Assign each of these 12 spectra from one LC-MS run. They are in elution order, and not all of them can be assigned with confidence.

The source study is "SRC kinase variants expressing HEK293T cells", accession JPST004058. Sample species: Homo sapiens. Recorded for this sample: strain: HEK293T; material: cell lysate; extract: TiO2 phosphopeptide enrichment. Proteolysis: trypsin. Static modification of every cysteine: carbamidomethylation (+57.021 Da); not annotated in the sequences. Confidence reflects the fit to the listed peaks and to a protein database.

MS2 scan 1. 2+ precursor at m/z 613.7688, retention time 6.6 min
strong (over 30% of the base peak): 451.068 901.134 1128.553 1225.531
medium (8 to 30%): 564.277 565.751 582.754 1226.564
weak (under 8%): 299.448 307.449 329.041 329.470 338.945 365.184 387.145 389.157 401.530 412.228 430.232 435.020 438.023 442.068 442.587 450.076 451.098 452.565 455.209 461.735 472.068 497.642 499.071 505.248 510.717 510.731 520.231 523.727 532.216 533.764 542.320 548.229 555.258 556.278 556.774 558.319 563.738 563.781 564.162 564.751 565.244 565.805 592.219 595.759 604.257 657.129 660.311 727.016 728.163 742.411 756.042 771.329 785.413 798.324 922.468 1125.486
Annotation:
430.23 → y_4
742.41 → y_7
455.21 → y_8^2
1125.49 → y_10
Sequence: TSES[Phospho]PSKPGEK (leaning, 80%) or TS[Phospho]ESPSKPGEK (doubtful, 5%) or none of these (doubtful, 15%)
The fragments leave the site open.

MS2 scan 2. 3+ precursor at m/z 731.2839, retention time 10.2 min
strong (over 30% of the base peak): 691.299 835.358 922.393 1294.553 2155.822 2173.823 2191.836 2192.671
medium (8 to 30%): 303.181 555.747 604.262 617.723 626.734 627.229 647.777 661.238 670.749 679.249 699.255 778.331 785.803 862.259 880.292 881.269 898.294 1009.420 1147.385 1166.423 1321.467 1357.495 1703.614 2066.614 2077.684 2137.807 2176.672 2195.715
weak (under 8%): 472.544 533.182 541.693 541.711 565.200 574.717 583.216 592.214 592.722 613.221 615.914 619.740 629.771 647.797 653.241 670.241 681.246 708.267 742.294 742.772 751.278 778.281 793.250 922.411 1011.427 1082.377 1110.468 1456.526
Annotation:
303.18 → y_2
604.26 → y_5
691.30 → y_6
778.33 → y_7
835.36 → y_8
922.39 → y_9
1009.42 → y_10
1110.47 → y_11
555.75 → y_11^2
1294.55 → y_13
647.78 → y_13^2
898.29 → b_7
1082.38 → b_9
541.69 → b_9^2
592.21 → b_10^2
1357.50 → b_12
679.25 → b_12^2
751.28 → b_14^2
1703.61 → b_16
793.25 → b_6-18
880.29 → b_7-18
881.27 → b_7-17
533.18 → b_9-17^2
583.22 → b_10-18^2
626.73 → b_11-18^2
627.23 → b_11-17^2
670.24 → b_12-18^2
670.75 → b_12-17^2
699.26 → b_13-17^2
742.77 → b_14-17^2
2191.84 → precursor
592.72 → b_10^2 iso1
Sequence: QRS[Phospho]DDESPSTSSGSSDADQR (fairly confident, 90%) or QRSDDES[Phospho]PSTSSGSSDADQR (doubtful, 5%)
The fragments leave the site open.
Explained intensity: 61% | Backbone bonds with an ion: 10 of 19

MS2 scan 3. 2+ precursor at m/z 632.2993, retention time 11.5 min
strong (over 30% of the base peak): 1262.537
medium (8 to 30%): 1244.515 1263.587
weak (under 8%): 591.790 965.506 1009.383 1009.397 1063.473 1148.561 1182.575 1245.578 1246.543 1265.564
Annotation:
1148.56 → y_9
1263.59 → precursor
Sequence: DPY[Phospho]HGRPLTK (tentative, 55%) or none of these (tentative, 45%)

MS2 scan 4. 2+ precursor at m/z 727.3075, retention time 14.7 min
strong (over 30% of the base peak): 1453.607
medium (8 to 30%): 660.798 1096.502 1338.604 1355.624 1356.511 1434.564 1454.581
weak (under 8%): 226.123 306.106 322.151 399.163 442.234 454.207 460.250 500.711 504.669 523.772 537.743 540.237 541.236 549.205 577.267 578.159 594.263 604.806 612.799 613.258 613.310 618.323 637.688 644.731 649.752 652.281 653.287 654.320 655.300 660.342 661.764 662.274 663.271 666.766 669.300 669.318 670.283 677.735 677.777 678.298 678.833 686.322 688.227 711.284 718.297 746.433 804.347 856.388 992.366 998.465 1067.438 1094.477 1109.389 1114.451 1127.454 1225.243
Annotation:
460.25 → y_4
618.32 → y_6
500.71 → y_9^2
1114.45 → y_10
670.28 → y_12^2
454.21 → b_4
541.24 → b_5
1109.39 → b_10
442.23 → y_4-18
661.76 → y_12-17^2
322.15 → b_3-18
718.30 → precursor-18^2
1453.61 → precursor
Sequence: NPQNSS[Phospho]QSADGLR (leaning, 80%) or NPQNS[Phospho]SQSADGLR (doubtful, 5%) or none of these (doubtful, 15%)
The fragments leave the site open.

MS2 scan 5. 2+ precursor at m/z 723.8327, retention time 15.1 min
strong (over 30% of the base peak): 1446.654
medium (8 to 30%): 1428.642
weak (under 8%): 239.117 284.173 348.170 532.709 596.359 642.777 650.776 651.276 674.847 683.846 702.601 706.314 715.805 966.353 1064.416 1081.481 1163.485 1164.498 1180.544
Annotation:
284.17 → y_2
596.36 → y_5
1081.48 → y_8
1180.54 → y_9
1064.42 → b_8
532.71 → b_8^2
1163.49 → b_9
650.78 → b_10^2
348.17 → b_3-18
239.12 → a_2
674.85 → precursor-98^2
1446.65 → precursor
651.28 → b_10^2 iso1
Sequence: HEVNY[Phospho]QNVVHK (fairly confident, 90%)
Explained intensity: 86% | Backbone bonds with an ion: 6 of 10

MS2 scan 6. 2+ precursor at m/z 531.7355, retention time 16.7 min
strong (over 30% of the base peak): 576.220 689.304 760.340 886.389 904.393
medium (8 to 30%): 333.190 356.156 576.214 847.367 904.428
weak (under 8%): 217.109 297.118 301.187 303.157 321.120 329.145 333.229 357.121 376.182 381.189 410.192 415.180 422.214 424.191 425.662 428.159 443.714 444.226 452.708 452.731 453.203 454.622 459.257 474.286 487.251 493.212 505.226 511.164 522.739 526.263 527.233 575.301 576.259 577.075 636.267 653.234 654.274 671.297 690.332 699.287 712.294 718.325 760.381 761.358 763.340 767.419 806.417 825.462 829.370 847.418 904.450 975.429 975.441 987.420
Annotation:
333.19 → y_3
576.22 → y_4
689.30 → y_5
760.34 → y_6
847.37 → y_7
424.19 → y_7^2
904.39 → y_8
452.71 → y_8^2
975.43 → y_9
487.25 → b_6
671.30 → y_5-18
829.37 → y_7-18
415.18 → y_7-18^2
886.39 → y_8-18
356.16 → b_5-18
459.26 → a_6
522.74 → precursor-18^2
357.12 → int(LY[Phospho])
428.16 → int(ALY[Phospho])
Sequence: SAGSALY[Phospho]ASR (confident, 99%)
Explained intensity: 77% | Backbone bonds with an ion: 7 of 9

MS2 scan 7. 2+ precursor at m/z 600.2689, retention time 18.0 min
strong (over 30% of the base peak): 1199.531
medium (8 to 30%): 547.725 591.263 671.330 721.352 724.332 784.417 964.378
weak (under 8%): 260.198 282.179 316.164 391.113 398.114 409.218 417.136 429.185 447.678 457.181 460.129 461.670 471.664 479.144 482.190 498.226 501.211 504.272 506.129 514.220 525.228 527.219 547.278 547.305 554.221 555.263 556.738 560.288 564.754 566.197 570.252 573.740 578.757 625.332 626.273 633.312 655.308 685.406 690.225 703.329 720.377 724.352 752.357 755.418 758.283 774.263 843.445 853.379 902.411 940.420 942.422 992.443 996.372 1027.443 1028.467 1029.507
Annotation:
260.20 → y_2
671.33 → y_5
784.42 → y_6
1027.44 → y_7
514.22 → y_7^2
564.75 → y_8^2
527.22 → b_8^2
398.11 → b_3-18
461.67 → b_7-18^2
591.26 → precursor-18^2
1199.53 → precursor
Sequence: ATY[Phospho]IHNCLK (confident, 99%)
Explained intensity: 44% | Backbone bonds with an ion: 6 of 8

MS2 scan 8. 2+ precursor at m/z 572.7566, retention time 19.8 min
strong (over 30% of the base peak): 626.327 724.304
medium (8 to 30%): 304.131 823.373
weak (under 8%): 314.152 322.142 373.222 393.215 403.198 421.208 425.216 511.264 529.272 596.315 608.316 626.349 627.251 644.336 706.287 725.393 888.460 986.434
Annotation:
373.22 → y_3
627.25 → y_5
724.30 → y_6
823.37 → y_7
986.43 → y_8
322.14 → b_3
421.21 → b_4
529.27 → y_5-98
626.33 → y_6-98
706.29 → y_6-18
725.39 → y_7-98
888.46 → y_8-98
304.13 → b_3-18
403.20 → b_4-18
393.22 → a_4
Sequence: GTYVPSS[Phospho]PTR (leaning, 80%) or GTYVPS[Phospho]SPTR (doubtful, 15%)
The fragments leave the site open.

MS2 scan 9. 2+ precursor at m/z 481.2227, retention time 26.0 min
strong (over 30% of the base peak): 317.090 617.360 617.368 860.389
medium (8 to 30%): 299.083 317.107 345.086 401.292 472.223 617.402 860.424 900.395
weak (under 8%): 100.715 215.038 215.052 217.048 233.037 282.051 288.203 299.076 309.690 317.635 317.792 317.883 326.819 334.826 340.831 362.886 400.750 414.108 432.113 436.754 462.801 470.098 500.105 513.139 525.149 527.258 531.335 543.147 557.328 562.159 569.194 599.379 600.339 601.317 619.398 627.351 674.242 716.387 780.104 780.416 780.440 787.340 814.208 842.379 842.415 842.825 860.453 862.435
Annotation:
288.20 → y_2
401.29 → y_3
617.36 → y_5
860.39 → y_6
345.09 → b_2
432.11 → b_3
674.24 → b_5
787.34 → b_6
600.34 → y_5-17
842.38 → y_6-18
414.11 → b_3-18
543.15 → b_4-18
317.09 → a_2
472.22 → precursor-18^2
Sequence: TY[Phospho]SELLR (confident, 99%)
Explained intensity: 54% | Backbone bonds with an ion: 6 of 6

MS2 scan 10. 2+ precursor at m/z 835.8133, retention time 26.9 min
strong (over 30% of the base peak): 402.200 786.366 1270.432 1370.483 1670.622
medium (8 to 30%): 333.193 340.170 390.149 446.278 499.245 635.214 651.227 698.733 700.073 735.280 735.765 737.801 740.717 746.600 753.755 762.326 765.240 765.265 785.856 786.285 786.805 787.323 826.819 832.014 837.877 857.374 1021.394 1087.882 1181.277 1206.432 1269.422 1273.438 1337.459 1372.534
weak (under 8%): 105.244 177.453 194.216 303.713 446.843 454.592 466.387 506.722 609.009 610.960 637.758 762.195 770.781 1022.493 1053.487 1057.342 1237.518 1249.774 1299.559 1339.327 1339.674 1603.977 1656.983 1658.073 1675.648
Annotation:
390.15 → y_2
1057.34 → y_7
1269.42 → y_9
635.21 → y_9^2
1370.48 → y_10
735.28 → y_11^2
402.20 → b_4
499.25 → b_5
1021.39 → b_9
826.82 → precursor-18^2
1670.62 → precursor
Sequence: NSVTPDMM[Oxidation]EEMY[Phospho]K (tentative, 45%) or NSVTPDM[Oxidation]MEEMY[Phospho]K (tentative, 40%) or NSVTPDMMEEM[Oxidation]Y[Phospho]K (doubtful, 15%)
The fragments leave the site open.

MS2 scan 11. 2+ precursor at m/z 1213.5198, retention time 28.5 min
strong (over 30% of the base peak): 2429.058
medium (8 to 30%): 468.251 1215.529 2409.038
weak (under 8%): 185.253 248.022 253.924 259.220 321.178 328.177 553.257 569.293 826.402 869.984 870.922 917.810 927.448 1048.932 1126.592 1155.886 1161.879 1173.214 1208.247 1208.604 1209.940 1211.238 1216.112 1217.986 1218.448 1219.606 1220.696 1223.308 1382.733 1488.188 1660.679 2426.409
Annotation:
321.18 → y_3
468.25 → y_4
569.29 → y_5
927.45 → y_8
1660.68 → y_14
Sequence: HGDEIITSTTSNY[Phospho]ETQTFSSK (doubtful, 35%) or HGDEIITSTTS[Phospho]NYETQTFSSK (doubtful, 20%) or HGDEIITS[Phospho]TTSNYETQTFSSK (doubtful, 10%) or HGDEIITSTT[Phospho]SNYETQTFSSK (doubtful, 10%) or none of these (doubtful, 25%)
The fragments leave the site open.

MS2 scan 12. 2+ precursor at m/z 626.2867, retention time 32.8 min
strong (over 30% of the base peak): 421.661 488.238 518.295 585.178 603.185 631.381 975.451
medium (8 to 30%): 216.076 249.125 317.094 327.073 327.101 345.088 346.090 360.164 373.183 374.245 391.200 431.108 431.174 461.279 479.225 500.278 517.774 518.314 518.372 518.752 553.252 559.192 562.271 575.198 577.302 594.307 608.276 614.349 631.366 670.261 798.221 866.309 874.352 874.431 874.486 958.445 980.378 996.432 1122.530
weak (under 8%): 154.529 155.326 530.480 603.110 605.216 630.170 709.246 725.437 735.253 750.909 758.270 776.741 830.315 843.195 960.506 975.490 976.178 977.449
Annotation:
374.25 → y_3
461.28 → y_4
518.30 → y_5
631.38 → y_6
975.45 → y_8
488.24 → y_8^2
1122.53 → y_9
500.28 → y_5-18
614.35 → y_6-17
958.45 → y_8-17
479.23 → y_8-18^2
553.25 → y_9-17^2
360.16 → b_3-18
603.19 → b_4-18
249.13 → a_2
577.30 → precursor-98^2
Sequence: EFTY[Phospho]IGSLNK (confident, 99%)
Explained intensity: 41% | Backbone bonds with an ion: 6 of 9